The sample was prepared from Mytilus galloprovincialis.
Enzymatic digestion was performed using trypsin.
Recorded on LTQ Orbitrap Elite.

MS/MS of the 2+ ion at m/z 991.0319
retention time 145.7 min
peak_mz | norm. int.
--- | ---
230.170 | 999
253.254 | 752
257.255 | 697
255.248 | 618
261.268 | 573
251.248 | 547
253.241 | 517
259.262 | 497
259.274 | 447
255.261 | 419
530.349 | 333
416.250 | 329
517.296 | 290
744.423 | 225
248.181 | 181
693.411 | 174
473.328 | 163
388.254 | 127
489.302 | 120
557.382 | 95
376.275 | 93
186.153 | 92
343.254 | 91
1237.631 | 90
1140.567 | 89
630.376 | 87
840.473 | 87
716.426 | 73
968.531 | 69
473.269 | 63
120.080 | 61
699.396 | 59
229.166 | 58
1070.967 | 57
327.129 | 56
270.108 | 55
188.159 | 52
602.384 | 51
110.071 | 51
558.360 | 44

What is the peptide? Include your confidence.
(tmt)-WTLNPGDGAFYGPK(tmt)
Chance of being right: 0.99

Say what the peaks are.
376.275 (y1); 473.328 (y2); 530.349 (y3); 693.411 (y4); 840.473 (y5); 968.531 (y7); 1140.567 (y9); 1237.631 (y10); 416.250 (b1); 517.296 (b2); 630.376 (b3); 744.423 (b4); 388.254 (a1); 489.302 (a2); 602.384 (a3); 716.426 (a4); 270.108 (int(PGD)); 327.129 (int(PGDG)); 120.080 (F immonium); 230.170 (tag ion)